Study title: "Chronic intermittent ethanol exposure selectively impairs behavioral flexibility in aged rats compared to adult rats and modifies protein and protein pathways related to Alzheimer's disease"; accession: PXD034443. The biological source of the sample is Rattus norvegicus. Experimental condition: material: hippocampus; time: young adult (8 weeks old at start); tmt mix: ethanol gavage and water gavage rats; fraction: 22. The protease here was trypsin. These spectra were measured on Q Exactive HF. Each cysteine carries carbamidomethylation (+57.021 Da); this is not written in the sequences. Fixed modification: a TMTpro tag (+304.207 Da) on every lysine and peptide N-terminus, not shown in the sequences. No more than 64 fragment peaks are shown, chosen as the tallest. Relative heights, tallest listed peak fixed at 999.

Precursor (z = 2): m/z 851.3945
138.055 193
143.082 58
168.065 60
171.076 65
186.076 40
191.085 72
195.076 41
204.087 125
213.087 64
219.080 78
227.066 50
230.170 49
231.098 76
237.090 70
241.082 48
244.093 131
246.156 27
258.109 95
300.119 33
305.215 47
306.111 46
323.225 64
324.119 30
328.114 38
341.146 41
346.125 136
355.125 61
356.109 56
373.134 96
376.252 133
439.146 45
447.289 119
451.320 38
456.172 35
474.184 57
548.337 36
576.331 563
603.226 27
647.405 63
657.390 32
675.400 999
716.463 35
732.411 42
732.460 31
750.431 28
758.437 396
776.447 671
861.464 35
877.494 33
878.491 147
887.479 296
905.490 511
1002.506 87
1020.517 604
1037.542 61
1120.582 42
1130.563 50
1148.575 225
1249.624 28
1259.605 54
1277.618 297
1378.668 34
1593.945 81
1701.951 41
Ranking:
1. AAEVTEDQETSMS - almost certain
Calculated monoisotopic mass: 1700.7736 Da | Precursor mass error: +0.5 ppm | Intensity explained: 79% | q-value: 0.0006 | Species: Rattus norvegicus | Order not shown by the fragments: M12-S13
Peak annotations: int TE-H2O at 213.087 | y2-H2O at 219.080 | int TE at 231.098 | y2 at 237.090 | int DQ at 244.093 | int QE at 258.109 | tag ion at 305.215 | y3-H2O at 306.111 | y3 at 324.119 | int TED-H2O at 328.114 | int TED at 346.125 | int EDQ-H2O at 355.125 | int EDQ at 373.134 | b1 at 376.252 | b2 at 447.289 | int TEDQ at 474.184 | a3 at 548.337 | b3 at 576.331 | a4 at 647.405 | b4-H2O at 657.390 | b4 at 675.400 | b5-H2O at 758.437 | b5 at 776.447 | a6 at 877.494 | b6-H2O at 887.479 | b6 at 905.490 | b7-H2O at 1002.506 | b7 at 1020.517 | a8 at 1120.582 | b8-H2O at 1130.563 | b8 at 1148.575 | a9 at 1249.624 | b9-H2O at 1259.605 | b9 at 1277.618 | b10 at 1378.668